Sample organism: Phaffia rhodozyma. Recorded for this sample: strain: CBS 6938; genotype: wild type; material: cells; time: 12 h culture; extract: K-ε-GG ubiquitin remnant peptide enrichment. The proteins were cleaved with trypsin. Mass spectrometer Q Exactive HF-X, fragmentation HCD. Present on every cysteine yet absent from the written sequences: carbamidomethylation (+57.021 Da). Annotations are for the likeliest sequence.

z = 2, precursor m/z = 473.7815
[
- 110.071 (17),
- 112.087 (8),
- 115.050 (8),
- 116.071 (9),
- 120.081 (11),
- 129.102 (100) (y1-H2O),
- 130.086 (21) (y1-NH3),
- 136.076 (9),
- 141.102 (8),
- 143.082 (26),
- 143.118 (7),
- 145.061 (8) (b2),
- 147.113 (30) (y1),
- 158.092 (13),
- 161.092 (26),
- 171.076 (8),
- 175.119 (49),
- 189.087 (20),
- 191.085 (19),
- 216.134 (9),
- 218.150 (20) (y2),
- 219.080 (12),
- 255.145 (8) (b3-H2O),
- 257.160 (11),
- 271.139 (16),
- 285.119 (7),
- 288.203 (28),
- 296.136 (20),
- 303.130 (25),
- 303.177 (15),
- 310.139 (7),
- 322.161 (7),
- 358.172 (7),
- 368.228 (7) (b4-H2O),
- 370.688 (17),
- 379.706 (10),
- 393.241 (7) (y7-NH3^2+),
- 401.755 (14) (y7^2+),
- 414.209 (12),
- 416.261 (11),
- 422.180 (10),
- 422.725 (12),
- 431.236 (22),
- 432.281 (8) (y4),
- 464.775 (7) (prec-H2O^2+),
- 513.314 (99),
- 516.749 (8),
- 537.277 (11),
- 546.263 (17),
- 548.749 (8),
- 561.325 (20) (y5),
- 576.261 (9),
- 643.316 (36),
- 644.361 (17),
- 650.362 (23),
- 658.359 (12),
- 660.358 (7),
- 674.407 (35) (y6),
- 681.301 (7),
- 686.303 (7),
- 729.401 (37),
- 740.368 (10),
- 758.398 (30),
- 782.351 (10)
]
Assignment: GSKLETLAK
Estimated confidence: very strong
Modified residues: none; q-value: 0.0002; Source protein: Elongation factor 2 (A0A0F7SHF5); Position in protein: 804-812; Organism: Phaffia rhodozyma; Observed mass: 945.548 Da